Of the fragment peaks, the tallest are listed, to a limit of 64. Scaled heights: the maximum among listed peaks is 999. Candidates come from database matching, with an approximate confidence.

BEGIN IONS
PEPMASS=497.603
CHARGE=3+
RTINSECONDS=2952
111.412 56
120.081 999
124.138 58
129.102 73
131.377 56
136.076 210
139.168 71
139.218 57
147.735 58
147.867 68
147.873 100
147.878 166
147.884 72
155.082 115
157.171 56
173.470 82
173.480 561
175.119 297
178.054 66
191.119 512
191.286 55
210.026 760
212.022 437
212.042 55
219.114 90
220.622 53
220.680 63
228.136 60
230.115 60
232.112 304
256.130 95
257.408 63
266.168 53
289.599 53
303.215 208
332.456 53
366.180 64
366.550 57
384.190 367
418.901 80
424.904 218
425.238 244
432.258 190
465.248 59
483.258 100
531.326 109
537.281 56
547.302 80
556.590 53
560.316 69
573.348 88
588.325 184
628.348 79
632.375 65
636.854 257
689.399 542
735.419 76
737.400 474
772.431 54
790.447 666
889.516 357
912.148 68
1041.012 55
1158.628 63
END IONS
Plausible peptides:
- FAPGTQVTGTVEKR - 99%
Mods: none | Theoretical neutral mass: 1489.7889 Da | Matched intensity: 54% | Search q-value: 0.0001 | Taxon: Nitratidesulfovibrio vulgaris | Observed mass: 1489.787 Da | Stretches of unproven order: F1-A2, G4-Q6
Peak identities: 120.08 [imm(F)]; 155.08 [int(PG)]; 175.12 [y1]; 191.12 [a2]; 219.11 [b2]; 228.14 [int(QV)]; 230.12 [int(TQ)]; 256.13 [int(PGT)]; 266.17 [y4^2]; 303.22 [y2]; 384.19 [int(PGTQ)]; 424.90 [y12^3]; 425.24 [y12^3 13C]; 432.26 [y3]; 483.26 [int(PGTQV)]; 531.33 [y4]; 588.33 [y11^2]; 632.38 [y5]; 636.85 [y12^2]; 689.40 [y6]; 772.43 [y7-H2O]; 790.45 [y7]; 889.52 [y8]; 1158.63 [y11-NH3]

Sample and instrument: The sample comes from Nitratidesulfovibrio vulgaris str. Hildenborough. Recorded for this sample: strain: Hildenborough DSM 644; material: whole cell pellet; treatment: no sulfamethoxazole; dose: 0 µM; medium: hydrogen, acetate, sulfate; time: day 31, late stationary phase; extract: tryptic digest of crude extract. The proteins underwent trypsin digestion. The instrument in this experiment was Orbitrap Fusion; ions were fragmented by HCD.